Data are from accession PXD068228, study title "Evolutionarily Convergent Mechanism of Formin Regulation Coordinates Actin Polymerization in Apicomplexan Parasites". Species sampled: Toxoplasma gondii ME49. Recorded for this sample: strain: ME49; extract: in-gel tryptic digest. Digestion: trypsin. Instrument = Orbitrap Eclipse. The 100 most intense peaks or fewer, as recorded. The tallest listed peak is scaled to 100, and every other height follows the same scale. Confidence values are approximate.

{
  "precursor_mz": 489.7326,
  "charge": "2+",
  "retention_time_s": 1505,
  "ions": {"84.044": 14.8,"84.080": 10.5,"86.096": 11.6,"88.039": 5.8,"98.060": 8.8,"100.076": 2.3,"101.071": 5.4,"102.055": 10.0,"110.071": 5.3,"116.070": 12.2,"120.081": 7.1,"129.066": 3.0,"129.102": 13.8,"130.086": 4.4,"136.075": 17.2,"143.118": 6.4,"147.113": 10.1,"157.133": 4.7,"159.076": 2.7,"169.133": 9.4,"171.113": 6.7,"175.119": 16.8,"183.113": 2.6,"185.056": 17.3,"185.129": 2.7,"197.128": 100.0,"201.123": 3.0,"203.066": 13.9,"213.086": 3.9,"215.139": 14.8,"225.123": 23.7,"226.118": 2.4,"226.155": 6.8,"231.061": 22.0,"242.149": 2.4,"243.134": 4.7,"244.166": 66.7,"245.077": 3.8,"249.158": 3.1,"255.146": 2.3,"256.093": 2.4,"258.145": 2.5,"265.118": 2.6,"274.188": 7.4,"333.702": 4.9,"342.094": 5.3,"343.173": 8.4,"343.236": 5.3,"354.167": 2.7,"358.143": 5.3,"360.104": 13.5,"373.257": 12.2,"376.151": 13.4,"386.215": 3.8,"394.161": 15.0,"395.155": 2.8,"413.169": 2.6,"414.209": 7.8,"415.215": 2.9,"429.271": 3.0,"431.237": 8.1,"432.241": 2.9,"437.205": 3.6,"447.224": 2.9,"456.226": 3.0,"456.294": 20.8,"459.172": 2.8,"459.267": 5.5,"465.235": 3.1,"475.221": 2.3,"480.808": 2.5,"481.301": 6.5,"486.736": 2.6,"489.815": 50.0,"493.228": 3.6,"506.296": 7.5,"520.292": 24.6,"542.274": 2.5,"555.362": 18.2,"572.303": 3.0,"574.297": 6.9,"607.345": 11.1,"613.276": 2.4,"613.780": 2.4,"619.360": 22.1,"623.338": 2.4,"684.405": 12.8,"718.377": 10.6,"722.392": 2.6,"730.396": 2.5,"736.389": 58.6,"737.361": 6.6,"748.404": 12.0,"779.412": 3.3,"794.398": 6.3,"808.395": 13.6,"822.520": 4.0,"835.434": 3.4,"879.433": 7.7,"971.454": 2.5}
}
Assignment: DDEVM(ox)VVR
Confidence in the match: almost certain, 99%
Molecular formula: C39H67N11O16S | Theoretical neutral mass: 977.4488 Da | Explained intensity: 24% | Cleavages seen: 6 of 7 | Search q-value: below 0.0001 | From protein: Ribosomal protein RPL26 (RPL26, A0A125YI80) | Residues: 52-59 | Protein's organism: Toxoplasma gondii | Observed mass: 977.451 Da
Marked peaks: 175.119 y1+ | 274.188 y2+ | 373.257 y3+ | 520.292 y4+ | 619.360 y5+ | 748.404 y6+ | 231.061 b2+ | 360.104 b3+ | 459.172 b4+ | 456.294 y4-CH4SO+ | 555.362 y5-CH4SO+ | 684.405 y6-CH4SO+ | 730.396 y6-H2O+ | 342.094 b3-H2O+ | 88.039 a1+ | 203.066 a2+ | 84.044 imm. E-H2O | 102.055 imm. E